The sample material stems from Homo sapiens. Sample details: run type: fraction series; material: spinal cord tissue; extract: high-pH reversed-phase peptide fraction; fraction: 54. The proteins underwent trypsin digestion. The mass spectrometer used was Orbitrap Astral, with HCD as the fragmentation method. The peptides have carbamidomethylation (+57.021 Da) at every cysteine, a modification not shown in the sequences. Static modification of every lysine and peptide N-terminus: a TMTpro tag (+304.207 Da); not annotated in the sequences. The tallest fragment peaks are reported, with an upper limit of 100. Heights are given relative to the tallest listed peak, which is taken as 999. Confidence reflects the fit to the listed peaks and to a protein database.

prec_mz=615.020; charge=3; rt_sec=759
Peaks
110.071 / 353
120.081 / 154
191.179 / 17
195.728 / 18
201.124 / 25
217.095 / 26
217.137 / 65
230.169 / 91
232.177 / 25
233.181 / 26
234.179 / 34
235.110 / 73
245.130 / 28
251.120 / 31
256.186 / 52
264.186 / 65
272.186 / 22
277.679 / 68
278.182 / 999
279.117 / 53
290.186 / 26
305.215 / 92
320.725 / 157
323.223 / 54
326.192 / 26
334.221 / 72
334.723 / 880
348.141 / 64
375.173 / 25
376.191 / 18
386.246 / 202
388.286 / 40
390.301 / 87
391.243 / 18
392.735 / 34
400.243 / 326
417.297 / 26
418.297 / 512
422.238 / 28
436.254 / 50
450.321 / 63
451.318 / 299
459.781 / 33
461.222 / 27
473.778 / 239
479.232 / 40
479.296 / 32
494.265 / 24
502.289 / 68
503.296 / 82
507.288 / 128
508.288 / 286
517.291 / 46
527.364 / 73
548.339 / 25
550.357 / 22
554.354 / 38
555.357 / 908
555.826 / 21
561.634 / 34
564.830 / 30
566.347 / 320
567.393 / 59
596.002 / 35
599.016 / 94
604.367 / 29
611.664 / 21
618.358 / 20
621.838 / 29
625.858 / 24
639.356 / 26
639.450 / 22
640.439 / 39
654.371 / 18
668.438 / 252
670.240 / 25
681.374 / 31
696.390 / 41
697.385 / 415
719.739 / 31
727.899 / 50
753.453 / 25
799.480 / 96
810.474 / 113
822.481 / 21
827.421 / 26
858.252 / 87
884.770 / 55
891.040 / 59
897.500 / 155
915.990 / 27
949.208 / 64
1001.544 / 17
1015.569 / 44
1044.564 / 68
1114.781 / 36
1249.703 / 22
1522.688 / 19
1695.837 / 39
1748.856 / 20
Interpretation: LHLMFSLMDK (near certain, 99%)
Modifications: only the fixed ones; Theoretical neutral mass: 1842.0393 Da; Explained intensity: 71%; Protein: Cullin-5 (CUL5, Q93034); Protein positions: 293-302; Observed mass: 1842.038 Da; Order not fixed by the main ion series: none
What each peak is: imm(H) at 110.07 | imm(F) at 120.08 | internal-SL at 201.12 | internal-LM-CO at 217.14 | internal-LM at 245.13 | internal-MF-CO at 251.12 | b2++ at 278.18 | internal-MF at 279.12 | cleaved tag at 305.22 | b3++ at 334.72 | a1 at 390.30 | b4-H2O++ at 391.24 | b4++ at 400.24 | b1 at 418.30 | y1 at 451.32 | b5++ at 473.78 | internal-LMFS at 479.23 | b6-H2O++ at 508.29 | b6++ at 517.29 | a2 at 527.36 | y2-H2O at 548.34 | b2 at 555.36 | b7-H2O++ at 564.83 | y2 at 566.35 | b8++ at 639.36 | a3 at 640.44 | b3 at 668.44 | y3 at 697.39 | b4 at 799.48 | y4 at 810.47 | y5 at 897.50 | b6-H2O at 1015.57 | y6 at 1044.56